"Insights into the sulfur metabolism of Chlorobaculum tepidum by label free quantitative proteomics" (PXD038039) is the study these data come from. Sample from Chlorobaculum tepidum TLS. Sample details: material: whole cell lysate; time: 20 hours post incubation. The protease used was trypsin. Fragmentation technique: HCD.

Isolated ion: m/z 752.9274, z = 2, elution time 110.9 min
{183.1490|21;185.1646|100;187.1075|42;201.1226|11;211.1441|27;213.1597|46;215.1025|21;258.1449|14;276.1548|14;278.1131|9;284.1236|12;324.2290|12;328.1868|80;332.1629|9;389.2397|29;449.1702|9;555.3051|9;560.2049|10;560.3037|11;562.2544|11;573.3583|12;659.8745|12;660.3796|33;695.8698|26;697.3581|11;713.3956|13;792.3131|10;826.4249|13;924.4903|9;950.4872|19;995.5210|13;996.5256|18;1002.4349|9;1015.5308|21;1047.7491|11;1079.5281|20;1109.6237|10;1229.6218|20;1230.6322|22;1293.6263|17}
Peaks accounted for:
187.1075: b2
560.3037: y5
659.8745: y12^2+
697.3581: y6
924.4903: y8
995.5210: y9
Best match: VSPLLAVQHNLADK
Match probability: 90%
PTMs: none
Theoretical neutral mass: 1503.8409 Da
Error: -0.5 ppm
Explained intensity: 12%
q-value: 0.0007
From protein: Long-chain-fatty-acid--CoA ligase, putative (CT1156, Q8KD98)
Protein positions: 362-375
Residues whose order the peaks leave open: V1-S2, P3-L5, V7-Q8, N10-K14
Probable second peptide in the scan: IVDVETEM[+15.9949]AIIEK, 2+, precursor 753.39. Ions: b2 213.1597, y2 276.1548, b3 328.1868, y3 389.2397, y5 573.3583, y8 950.4872, y9 1079.5281, b11 1230.6322, y11 1293.6263